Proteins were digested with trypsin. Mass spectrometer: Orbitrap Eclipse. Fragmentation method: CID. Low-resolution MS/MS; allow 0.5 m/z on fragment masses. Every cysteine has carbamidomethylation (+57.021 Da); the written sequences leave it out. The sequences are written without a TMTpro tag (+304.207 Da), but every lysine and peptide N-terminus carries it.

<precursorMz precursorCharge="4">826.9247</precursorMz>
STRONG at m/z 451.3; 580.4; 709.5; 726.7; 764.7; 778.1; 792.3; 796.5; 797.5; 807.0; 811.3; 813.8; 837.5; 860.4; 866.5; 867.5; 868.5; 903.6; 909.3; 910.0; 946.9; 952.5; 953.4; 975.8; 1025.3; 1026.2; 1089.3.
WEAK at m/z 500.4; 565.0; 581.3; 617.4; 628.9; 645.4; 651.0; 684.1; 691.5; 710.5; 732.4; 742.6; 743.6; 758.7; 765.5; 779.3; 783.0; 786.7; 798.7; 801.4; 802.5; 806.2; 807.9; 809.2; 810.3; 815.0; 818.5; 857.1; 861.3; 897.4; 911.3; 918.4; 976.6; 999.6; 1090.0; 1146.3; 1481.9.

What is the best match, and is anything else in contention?
AAAVPVEFQEHHLSEVQNM(ox)ASEEK
Certainty: 0.99

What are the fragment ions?
451.3 -> y1; 500.4 -> b3-H2O; 565.0 -> y7^2; 580.4 -> y2; 581.3 -> y2 M+1; 617.4 -> b4; 628.9 -> y8^2; 651.0 -> b15^3; 684.1 -> b16^3; 691.5 -> y3-H2O; 709.5 -> y3; 710.5 -> y3 M+1; 726.7 -> b17^3; 742.6 -> b11^2; 764.7 -> b18^3; 786.7 -> y11^2; 796.5 -> y4; 797.5 -> y4 M+1; 811.3 -> b12^2; 813.8 -> b19^3; 837.5 -> b20^3; 866.5 -> b21^3; 909.3 -> b22^3; 911.3 -> b14^2 or y13^2; 952.5 -> b23^3; 975.8 -> b15^2; 1025.3 -> b16^2; 1089.3 -> b17^2; 1146.3 -> b18^2

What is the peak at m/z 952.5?
You are looking at b23^3 at m/z 952.5, which corresponds to the first 23 residues (AAAVPVEFQEHHLSEVQNMASEE), charge 3+.

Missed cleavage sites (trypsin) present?
No, none.

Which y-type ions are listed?
y1, y2, y3, y4, y7, y8 and y11.